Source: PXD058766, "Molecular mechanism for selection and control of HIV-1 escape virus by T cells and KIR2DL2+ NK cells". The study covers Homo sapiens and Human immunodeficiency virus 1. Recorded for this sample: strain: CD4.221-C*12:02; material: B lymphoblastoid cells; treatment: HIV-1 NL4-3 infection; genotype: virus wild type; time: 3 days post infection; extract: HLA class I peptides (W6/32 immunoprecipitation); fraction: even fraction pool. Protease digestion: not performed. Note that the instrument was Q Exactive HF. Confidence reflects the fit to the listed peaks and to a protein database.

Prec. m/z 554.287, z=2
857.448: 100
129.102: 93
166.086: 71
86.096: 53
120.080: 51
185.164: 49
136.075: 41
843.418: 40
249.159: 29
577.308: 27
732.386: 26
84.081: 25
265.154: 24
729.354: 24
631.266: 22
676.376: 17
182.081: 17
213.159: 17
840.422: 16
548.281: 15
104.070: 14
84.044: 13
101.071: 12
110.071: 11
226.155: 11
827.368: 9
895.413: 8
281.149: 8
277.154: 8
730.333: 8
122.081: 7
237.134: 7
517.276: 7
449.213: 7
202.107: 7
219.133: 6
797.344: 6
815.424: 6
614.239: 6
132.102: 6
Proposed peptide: VIKDSDGQVF (good)
PTMs: none | Share of listed intensity explained: 40% | Bonds covered: 3 of 9 | Source protein: Oxidation resistance protein 1 (OXR1, Q8N573) | Species: Homo sapiens | Neutral mass: 1106.559 Da
Peak annotations: 166.086 y(1); 86.096 L/I immonium; 120.080 F immonium; 185.164 a(2); 843.418 b(8); 84.081 K-NH3 immonium; 265.154 y(2); 213.159 b(2); 84.044 Q-NH3 immonium; 101.071 Q immonium; 895.413 y(8); 815.424 a(8)